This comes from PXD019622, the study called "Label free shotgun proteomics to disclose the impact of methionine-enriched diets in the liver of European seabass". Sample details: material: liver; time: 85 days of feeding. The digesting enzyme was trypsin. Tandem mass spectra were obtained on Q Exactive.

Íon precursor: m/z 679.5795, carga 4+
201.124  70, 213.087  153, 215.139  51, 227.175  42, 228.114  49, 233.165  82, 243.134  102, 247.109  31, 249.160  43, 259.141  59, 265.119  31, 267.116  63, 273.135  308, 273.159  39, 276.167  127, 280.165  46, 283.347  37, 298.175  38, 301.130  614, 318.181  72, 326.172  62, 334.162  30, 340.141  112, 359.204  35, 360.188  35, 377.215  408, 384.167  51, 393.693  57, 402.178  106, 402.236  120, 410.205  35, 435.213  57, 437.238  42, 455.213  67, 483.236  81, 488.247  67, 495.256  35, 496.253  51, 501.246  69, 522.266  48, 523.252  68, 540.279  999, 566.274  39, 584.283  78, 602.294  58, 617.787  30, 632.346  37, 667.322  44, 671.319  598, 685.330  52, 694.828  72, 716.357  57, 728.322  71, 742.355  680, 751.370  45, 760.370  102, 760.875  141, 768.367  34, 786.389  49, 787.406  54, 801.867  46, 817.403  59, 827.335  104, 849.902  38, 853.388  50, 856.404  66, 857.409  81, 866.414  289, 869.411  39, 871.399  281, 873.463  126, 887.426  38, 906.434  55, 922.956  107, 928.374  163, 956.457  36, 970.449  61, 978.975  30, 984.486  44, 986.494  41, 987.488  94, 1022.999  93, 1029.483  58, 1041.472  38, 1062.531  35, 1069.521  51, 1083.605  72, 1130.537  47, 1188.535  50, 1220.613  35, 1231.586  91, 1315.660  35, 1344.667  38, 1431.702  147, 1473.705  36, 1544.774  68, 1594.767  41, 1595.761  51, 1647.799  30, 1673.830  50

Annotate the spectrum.
201.12 = int. TV | 213.09 = int. PD | 215.14 = int. LE-CO | 243.13 = int. LE | 247.11 = int. YT-H2O | 259.14 = y2-NH3 | 265.12 = int. YT | 273.14 = a2 | 276.17 = y2 | 301.13 = b2 | 326.17 = int. PDL | 359.20 = y3-H2O | 360.19 = y3-NH3 | 377.22 = y3 | 384.17 = b3-H2O | 393.69 = b7-H2O(2+) | 402.18 = b3 | 455.21 = int. EPDL | 483.24 = b4-H2O | 501.25 = b4 | 522.27 = y4-H2O | 523.25 = y4-NH3 | 540.28 = y4 | 584.28 = b5-H2O | 602.29 = b5 | 671.32 = y5 | 685.33 = b6-H2O | 742.36 = y6 | 751.37 = b13-H2O(2+) | 760.37 = b13(2+) | 760.88 = b13(2+) M+1 | 853.39 = y7-H2O | 856.40 = y14(2+) | 857.41 = b15-H2O(2+) | 866.41 = b15(2+) | 871.40 = y7 | 887.43 = b8-H2O | 922.96 = b16(2+) | 956.46 = y16(2+) | 984.49 = y8 | 986.49 = b9-H2O | 1023.00 = b18(2+)

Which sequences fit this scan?
1) HYTVTTTTVTREEPDLEAMYTTR, 99%

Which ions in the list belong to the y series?
y2, y3, y4, y5, y6, y7, y8, y14 and y16.